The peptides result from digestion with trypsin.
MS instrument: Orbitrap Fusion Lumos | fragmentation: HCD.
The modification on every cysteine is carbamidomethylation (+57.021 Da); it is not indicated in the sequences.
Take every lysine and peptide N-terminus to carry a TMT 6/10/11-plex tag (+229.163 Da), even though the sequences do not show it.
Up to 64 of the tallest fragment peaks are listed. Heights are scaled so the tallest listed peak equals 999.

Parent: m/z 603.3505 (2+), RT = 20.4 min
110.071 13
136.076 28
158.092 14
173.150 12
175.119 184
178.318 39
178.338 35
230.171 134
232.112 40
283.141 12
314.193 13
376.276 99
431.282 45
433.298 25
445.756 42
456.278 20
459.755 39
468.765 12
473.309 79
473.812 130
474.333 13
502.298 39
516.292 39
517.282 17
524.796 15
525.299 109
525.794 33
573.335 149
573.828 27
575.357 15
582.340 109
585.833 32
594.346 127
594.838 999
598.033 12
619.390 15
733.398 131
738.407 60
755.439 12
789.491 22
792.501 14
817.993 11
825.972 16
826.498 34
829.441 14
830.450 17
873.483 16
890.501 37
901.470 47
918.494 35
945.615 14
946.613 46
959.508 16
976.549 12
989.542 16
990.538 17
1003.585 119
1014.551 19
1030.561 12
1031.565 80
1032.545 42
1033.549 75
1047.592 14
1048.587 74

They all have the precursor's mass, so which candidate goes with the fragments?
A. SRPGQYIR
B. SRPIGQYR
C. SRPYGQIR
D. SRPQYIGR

Answer: A
For the b and y ions, the match counts are 9 for A, 5 for B, 7 for C and 5 for D.

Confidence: very strong
Peak annotations: 136.076 = imm Y, 158.092 = y1-NH3+, 175.119 = y1+, 230.171 = whole tag, 283.141 = internal-PGQ, 314.193 = b4++, 456.278 = b2-NH3+, 459.755 = b6++, 473.309 = b2+, 516.292 = b7++, 594.346 = prec-H2O++, 594.838 = prec-NH3++, 733.398 = y6+, 738.407 = b5-NH3+, 755.439 = b5+, 890.501 = a6+, 901.470 = b6-NH3+, 918.494 = b6+, 1003.585 = a7+, 1014.551 = b7-NH3+, 1031.565 = b7+